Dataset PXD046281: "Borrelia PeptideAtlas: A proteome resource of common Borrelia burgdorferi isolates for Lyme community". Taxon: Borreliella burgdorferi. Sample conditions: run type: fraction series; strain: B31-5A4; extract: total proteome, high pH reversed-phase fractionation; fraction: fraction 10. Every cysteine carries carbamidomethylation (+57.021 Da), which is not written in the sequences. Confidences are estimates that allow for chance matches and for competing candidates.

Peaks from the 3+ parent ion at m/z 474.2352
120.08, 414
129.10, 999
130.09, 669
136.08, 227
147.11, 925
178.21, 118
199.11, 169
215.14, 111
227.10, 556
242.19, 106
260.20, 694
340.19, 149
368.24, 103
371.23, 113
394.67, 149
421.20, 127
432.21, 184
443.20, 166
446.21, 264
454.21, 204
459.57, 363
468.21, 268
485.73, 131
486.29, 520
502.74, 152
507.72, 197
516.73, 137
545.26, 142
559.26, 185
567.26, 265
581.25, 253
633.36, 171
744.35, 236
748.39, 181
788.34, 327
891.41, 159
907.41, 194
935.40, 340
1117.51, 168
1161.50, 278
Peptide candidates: no confident match